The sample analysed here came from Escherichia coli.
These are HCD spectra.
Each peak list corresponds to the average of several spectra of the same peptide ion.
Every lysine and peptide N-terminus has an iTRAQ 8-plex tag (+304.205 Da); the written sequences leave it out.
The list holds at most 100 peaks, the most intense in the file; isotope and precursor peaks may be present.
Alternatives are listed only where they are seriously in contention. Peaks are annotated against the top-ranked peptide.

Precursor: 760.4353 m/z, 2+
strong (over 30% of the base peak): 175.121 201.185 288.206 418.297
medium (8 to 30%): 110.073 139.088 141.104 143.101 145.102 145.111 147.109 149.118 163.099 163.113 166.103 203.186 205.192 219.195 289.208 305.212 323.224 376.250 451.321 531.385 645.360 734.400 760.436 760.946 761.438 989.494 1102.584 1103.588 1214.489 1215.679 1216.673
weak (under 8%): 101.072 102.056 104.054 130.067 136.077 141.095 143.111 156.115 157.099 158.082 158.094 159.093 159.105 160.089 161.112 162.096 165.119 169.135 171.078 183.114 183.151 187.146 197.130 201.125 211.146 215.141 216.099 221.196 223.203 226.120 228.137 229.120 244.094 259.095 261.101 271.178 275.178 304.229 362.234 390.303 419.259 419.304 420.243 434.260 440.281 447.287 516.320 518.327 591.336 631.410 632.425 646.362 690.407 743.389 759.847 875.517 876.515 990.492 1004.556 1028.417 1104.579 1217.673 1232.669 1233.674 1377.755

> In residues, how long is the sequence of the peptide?
10 residues in total.

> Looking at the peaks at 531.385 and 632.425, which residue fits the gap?
Here the gap is 101.040, a match for threonine (T) with its residue mass of 101.048.

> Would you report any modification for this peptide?
Nope.

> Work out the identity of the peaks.
* 288.21 = y2
* 175.12 = y1
* 418.30 = b1
* 760.44 = p++
* 305.21 = whole tag
* 1102.58 = y9
* 761.44 = p++ M+2
* 760.95 = p++ M+1
* 289.21 = y2 M+1
* 1103.59 = y9 M+1
* 645.36 = y5
* 531.39 = b2
* 989.49 = y8
* 101.07 = imm(Q)
* 1232.67 = b8
* 158.09 = y1-NH3
* 390.30 = a1
* 271.18 = y2-NH3
* 1233.67 = b8 M+1
* 990.49 = y8 M+1
* 419.30 = b1 M+1
* 102.06 = imm(E)
* 1004.56 = b6
* 632.43 = b3
* 1104.58 = y9 M+2
* 875.52 = b5
* 516.32 = y4
* 876.52 = b5 M+1
* 646.36 = y5 M+1

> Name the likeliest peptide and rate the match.
ILTQDEIDIR [99%]